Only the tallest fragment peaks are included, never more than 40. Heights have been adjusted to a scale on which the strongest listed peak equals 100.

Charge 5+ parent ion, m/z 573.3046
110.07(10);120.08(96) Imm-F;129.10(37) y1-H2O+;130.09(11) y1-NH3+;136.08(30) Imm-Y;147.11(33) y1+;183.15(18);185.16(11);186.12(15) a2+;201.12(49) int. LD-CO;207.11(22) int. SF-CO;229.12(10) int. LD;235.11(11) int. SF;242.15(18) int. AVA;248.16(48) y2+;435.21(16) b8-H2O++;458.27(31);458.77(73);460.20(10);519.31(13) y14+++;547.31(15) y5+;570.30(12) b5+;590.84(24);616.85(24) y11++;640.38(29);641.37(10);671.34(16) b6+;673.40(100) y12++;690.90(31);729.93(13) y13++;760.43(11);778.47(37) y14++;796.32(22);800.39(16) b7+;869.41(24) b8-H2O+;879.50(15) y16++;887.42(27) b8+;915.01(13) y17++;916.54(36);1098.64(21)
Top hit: NVREATESFASDPILYRPVAVALDTK (confident)
PTMs: none
Error: -2.0 ppm
Share of listed intensity explained: 68%
Bond coverage: 13 of 25
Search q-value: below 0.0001
Source protein: Pyruvate kinase PKM (Pkm, P52480)
Protein positions: 90-115
Organism: Mus musculus
Observed mass: 2861.487 Da
Order taken from the database: N1-A5, S11-D12, Y16-V21, A22-D24

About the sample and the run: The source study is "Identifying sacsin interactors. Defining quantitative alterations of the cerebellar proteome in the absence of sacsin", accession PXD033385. Organisms in this study: Homo sapiens and Mus musculus. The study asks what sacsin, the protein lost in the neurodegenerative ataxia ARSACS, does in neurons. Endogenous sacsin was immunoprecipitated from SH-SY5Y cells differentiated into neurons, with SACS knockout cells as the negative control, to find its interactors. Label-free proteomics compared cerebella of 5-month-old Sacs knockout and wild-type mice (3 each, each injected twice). Sample conditions: strain: C57BL/6; material: cerebellum; genotype: wild type; extract: whole tissue lysate (8 M urea); method: Orbitrap Exploris 480. The protein sample was treated with trypsin for digestion. Fragmentation mode: HCD.